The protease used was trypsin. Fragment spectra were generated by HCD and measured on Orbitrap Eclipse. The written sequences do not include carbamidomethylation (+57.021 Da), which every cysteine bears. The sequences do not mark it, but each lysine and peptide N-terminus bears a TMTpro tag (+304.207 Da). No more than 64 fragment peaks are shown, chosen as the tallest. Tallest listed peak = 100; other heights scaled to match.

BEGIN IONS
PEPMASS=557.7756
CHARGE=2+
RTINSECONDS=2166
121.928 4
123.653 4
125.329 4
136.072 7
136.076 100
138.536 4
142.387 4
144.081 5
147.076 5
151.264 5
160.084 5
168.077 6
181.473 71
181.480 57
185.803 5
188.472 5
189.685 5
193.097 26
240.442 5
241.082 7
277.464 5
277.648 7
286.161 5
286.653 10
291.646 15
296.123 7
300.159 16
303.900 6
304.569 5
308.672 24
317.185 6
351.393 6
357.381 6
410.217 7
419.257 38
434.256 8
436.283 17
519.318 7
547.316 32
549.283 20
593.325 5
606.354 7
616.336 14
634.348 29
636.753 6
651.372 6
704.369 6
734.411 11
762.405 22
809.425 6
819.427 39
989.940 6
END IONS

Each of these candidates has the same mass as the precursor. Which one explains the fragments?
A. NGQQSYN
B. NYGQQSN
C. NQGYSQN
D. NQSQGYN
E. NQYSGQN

Answer: D
Count the b and y ions that match: 3 for A, 1 for B, 2 for C, 6 for D and 2 for E.

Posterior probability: 0.95
Interpreted peaks:
mz,ion
296.123,y2
419.257,b1
547.316,b2
634.348,b3
762.405,b4
819.427,b5
616.336,b3-H2O
519.318,a2
606.354,a3
734.411,a4
136.076,Y immonium